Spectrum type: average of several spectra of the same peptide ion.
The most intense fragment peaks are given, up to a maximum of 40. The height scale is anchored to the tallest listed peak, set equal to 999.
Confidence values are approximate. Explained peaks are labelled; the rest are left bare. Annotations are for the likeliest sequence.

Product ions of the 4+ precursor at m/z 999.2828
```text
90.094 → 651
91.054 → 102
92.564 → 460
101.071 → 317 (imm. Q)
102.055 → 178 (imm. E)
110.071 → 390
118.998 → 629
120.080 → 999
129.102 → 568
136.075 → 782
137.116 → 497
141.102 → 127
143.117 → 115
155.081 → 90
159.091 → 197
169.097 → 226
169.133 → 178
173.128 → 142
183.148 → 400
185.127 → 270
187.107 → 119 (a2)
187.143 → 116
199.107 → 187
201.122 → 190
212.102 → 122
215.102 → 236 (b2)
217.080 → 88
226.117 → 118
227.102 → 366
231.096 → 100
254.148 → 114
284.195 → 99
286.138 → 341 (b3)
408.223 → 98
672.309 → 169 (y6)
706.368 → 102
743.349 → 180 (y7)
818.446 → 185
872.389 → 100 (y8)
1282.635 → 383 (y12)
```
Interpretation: DVAVLN[+0.9840]QLPLVQPEIVPVGATIDDTLPITVEAPEACPR
Estimated probability: 60%

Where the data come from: The sample material stems from Escherichia coli. The fragments were produced by HCD.